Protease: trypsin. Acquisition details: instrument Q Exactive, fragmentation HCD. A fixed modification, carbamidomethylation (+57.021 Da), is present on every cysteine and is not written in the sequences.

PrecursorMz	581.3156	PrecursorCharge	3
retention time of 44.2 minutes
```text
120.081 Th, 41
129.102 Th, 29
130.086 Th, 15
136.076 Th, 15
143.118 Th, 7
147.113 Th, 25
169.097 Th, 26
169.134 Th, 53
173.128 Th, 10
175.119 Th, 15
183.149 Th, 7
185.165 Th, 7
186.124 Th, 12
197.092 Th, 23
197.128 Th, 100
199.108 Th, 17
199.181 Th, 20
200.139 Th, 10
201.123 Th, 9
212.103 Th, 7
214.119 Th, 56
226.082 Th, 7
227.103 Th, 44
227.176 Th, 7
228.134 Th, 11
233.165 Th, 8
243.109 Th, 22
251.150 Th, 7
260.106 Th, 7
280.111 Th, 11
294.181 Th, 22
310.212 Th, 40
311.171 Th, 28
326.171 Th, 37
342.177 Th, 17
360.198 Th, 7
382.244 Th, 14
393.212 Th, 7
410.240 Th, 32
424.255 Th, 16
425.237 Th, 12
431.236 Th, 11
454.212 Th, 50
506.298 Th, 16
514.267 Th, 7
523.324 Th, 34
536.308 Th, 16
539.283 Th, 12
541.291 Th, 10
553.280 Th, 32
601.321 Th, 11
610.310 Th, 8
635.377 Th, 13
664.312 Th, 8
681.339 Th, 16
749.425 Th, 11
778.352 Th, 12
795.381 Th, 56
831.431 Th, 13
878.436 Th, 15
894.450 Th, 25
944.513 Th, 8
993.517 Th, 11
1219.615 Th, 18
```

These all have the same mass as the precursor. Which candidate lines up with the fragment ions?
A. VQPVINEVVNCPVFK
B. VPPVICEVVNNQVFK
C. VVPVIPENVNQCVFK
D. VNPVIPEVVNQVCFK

Chosen: D (VNPVIPEVVNQVCFK). The counts of b and y ions that match are 5 for A, 3 for B, 7 for C and 15 for D.

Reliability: 99%
Fragment annotation: [(120.081, "imm. F"), (129.102, "y1-H2O"), (130.086, "y1-NH3"), (147.113, "y1"), (169.134, "internal PV-CO"), (186.124, "a2"), (197.092, "b2-NH3"), (197.128, "internal PV"), (199.108, "internal PE-CO"), (200.139, "internal QV-CO"), (212.103, "internal NP"), (214.119, "b2"), (227.103, "internal PE"), (228.134, "internal QV"), (243.109, "internal NQ"), (260.106, "internal VC"), (294.181, "y2"), (310.212, "internal PVI"), (311.171, "b3"), (326.171, "internal PEV"), (342.177, "internal VNQ"), (382.244, "a4"), (393.212, "b4-NH3"), (410.240, "b4"), (424.255, "internal NPVI"), (425.237, "internal PEVV"), (454.212, "y3"), (506.298, "b5-NH3"), (523.324, "b5"), (536.308, "internal PVIPE"), (539.283, "internal PEVVN"), (553.280, "y4"), (610.310, "y10^2+"), (635.377, "internal PVIPEV"), (664.312, "y5-NH3"), (681.339, "y5"), (749.425, "b7"), (778.352, "y6-NH3"), (795.381, "y6"), (894.450, "y7"), (993.517, "y8"), (1219.615, "y10")]